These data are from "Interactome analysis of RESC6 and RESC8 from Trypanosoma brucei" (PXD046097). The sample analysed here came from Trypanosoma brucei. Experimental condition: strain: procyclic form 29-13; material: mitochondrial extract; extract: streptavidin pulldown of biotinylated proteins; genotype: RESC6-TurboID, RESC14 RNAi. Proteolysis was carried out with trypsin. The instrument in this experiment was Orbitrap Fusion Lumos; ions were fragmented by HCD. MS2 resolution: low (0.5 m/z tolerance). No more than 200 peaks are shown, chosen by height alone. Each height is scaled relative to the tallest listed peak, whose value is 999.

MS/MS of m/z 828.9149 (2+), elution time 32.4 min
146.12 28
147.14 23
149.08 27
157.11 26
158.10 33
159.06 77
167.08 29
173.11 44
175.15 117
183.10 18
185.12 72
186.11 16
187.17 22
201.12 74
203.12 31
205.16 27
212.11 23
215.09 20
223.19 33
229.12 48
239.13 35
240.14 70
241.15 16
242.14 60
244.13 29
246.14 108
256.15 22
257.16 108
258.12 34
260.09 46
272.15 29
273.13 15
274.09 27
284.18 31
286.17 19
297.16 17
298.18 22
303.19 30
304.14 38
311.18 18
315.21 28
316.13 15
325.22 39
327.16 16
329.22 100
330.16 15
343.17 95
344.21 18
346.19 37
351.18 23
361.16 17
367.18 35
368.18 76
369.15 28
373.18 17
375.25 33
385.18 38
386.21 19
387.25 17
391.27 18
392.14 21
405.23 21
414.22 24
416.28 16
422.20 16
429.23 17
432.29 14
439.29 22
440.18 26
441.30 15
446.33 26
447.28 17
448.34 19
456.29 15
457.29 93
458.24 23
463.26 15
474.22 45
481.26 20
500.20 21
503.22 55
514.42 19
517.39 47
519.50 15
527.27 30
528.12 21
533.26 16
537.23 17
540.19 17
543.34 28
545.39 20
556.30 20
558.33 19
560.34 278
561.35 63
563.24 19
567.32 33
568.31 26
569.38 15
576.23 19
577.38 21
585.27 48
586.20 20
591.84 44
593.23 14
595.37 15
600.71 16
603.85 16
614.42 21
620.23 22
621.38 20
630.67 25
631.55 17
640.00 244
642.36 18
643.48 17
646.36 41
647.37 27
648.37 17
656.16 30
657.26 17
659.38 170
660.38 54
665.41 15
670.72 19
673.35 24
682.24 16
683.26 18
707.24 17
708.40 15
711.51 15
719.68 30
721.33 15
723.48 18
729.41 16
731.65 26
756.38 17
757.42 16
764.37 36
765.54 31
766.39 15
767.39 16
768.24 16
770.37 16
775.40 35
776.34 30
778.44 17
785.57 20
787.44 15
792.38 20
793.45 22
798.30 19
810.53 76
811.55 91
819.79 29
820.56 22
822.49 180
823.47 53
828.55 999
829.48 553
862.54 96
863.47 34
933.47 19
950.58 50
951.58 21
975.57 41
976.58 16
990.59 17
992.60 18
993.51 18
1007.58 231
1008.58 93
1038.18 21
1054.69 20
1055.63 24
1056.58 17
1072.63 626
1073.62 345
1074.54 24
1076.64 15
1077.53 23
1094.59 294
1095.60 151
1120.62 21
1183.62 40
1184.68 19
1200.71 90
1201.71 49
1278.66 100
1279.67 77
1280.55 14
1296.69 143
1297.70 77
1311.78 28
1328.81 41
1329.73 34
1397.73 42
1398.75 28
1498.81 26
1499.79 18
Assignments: 175.15 -> y1 +R, 303.19 -> y2 +Q, 416.28 -> y3 +I, 517.39 -> y4 +T, 646.36 -> y5 +E, 775.40 -> y6 +E, 862.54 -> y7 +S, 975.57 -> y8 +L, 1072.63 -> y9 +P, 1200.71 -> y10 +Q, 1328.81 -> y11 +Q, 201.12 -> b2 +AE, 329.22 -> b3 +Q, 457.29 -> b4 +Q, 585.27 -> b5 +Q, 286.17 -> y2-NH3, 1055.63 -> y9-NH3, 1183.62 -> y10-NH3, 183.10 -> b2-H2O, 311.18 -> b3-H2O, 439.29 -> b4-H2O, 567.32 -> b5-H2O, 778.44 -> b7-NH3, 993.51 -> b9-H2O, 429.23 -> a4, 458.24 -> b4 M+1, 586.20 -> b5 M+1, 863.47 -> y7 M+1, 976.58 -> y8 M+1, 1056.58 -> y9-NH3 M+1, 1073.62 -> y9 M+1, 1184.68 -> y10-NH3 M+1, 1201.71 -> y10 M+1, 1329.73 -> y11 M+1
Peptide call: AEQQQPLSEETIQR (prob. 99%)
Mods: none
Formula: C68H113N21O27
Precursor error: +2.3 ppm
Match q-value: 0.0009
Taxon: Trypanosoma brucei
Residues the ladder does not order: A1-E2